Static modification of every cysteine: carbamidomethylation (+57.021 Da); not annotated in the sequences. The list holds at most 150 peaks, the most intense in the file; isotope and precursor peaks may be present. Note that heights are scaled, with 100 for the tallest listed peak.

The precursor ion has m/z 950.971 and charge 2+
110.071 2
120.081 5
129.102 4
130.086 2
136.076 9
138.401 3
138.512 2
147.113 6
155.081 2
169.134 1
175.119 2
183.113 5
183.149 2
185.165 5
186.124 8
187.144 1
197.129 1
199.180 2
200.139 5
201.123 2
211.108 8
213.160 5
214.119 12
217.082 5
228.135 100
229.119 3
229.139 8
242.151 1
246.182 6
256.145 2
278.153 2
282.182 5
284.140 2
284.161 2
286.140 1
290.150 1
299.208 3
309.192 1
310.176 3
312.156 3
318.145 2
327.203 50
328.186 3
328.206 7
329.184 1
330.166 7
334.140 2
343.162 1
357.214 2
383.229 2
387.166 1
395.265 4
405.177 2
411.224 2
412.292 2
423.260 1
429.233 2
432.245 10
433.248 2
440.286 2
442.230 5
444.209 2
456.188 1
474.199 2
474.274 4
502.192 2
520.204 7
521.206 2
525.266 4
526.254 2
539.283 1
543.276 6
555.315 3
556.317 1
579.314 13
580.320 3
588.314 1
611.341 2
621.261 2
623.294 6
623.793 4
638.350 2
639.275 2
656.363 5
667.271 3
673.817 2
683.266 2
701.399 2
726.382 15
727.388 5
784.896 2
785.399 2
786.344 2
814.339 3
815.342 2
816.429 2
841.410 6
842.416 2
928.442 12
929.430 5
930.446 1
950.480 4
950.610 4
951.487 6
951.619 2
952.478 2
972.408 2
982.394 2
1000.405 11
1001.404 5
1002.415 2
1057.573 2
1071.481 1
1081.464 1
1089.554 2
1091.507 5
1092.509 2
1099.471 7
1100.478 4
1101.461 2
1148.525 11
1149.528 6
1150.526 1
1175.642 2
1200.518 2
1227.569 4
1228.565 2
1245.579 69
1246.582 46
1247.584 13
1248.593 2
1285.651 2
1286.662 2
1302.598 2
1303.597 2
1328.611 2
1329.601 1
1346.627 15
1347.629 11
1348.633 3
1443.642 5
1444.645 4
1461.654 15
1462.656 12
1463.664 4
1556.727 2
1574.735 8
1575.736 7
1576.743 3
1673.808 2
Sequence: INVLDTPGYSDFFGEVK
Posterior probability: 99%
Runners-up: nothing close
Modifications: none | Intensity explained: 79% | Cleavages seen: 14 of 16 | Observed mass: 1899.927 Da | Order taken from the database: I1-N2, G14-E15
Peak identities: y1 (147.113); y2 (246.182); y4 (432.245); y5 (579.314); y6 (726.382); y7 (841.410); y8 (928.442); y9 (1091.507); y10 (1148.525); y11 (1245.579); y11++ (623.294); y12 (1346.627); y12++ (673.817); y13 (1461.654); y14 (1574.735); y15 (1673.808); b2 (228.135); b3 (327.203); b4 (440.286); b5 (555.315); b6 (656.363); y1-H2O (129.102); y1-NH3 (130.086); y3-H2O (357.214); y11-H2O (1227.569); y12-H2O (1328.611); y13-H2O (1443.642); y14-H2O (1556.727); b2-NH3 (211.108); b3-H2O (309.192); b3-NH3 (310.176); b4-NH3 (423.260); b6-H2O (638.350); a2 (200.139); a3 (299.208); a4 (412.292); int. PG (155.081); int. VL-CO (185.165); int. NV-CO (186.124); int. LD-CO (201.123); int. VL (213.160); int. NV (214.119); int. DT (217.082); int. LD (229.119); int. GEV (286.140); int. LDT-H2O (312.156); int. PGY (318.145); int. VLD (328.186); int. LDT (330.166); int. FGE (334.140); int. PGYS (405.177); int. VLDT (429.233); int. NVLD (442.230); int. PGYSD (520.204); int. PGYSDF (667.271); immonium F (120.081); immonium Y (136.076); b2 iso1 (229.139); b3 iso1 (328.206); y4 iso1 (433.248); int. PGYSD iso1 (521.206); b5 iso1 (556.317); y5 iso1 (580.320); y11++ iso1 (623.793); y6 iso1 (727.388); y7 iso1 (842.416); y9 iso1 (1092.509); y10 iso1 (1149.528); y10 iso2 (1150.526); y11-H2O iso1 (1228.565); y11 iso1 (1246.582); y11 iso2 (1247.584); y11 iso3 (1248.593); y12 iso1 (1347.629); y12 iso2 (1348.633); y13-H2O iso1 (1444.645); y13 iso1 (1462.656); y13 iso2 (1463.664); y14 iso1 (1575.736); y14 iso2 (1576.743)
Probable co-eluting peptide: GLYPWNNGAIDLNPVMK (2+), giving y2 (278.153); y4 (474.274); y5 (588.314); y6 (701.399); y7 (816.429); y10 (1057.573); y12 (1285.651)

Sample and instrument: Protein cleavage by trypsin. Acquisition details: instrument Orbitrap Exploris 480, fragmentation HCD.